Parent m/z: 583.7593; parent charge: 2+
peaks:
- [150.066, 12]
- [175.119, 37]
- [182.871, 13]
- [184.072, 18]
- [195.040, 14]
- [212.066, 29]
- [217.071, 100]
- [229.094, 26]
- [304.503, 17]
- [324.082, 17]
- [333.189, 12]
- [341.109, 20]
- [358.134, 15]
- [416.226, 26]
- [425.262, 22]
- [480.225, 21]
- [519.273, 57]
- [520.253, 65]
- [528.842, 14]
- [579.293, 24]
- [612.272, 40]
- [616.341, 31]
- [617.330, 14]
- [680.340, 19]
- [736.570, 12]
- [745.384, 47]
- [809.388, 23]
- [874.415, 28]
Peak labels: 175.12 y1 +R, 333.19 y3 +SA, 480.23 y4 +M[Oxidation], 579.29 y5 +V, 680.34 y6 +T, 809.39 y7 +E, 229.09 b2 +NN, 358.13 b3 +E, 416.23 y4-CH4SO, 616.34 y6-CH4SO, 745.38 y7-CH4SO, 212.07 b2-NH3, 341.11 b3-NH3
Peptide candidates:
* NNEETVM[Oxidation]SAR (0.99)
PTMs: oxidation on M7 | Matched intensity: 43% | Backbone bonds with an ion: 7 of 9 | From protein: Nuclear speckle splicing regulatory protein 1 (NSRP1, Q9H0G5) | Order taken from the database: S8-A9

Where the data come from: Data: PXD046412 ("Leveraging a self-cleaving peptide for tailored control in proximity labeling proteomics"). Biological source: Homo sapiens. Sample details: material: cells; extract: streptavidin pull-down of biotinylated proteins. The enzyme used for digestion was trypsin. Run on Q Exactive HF. Fragment m/z values are singly charged equivalents where a charge could be assigned, and as recorded otherwise.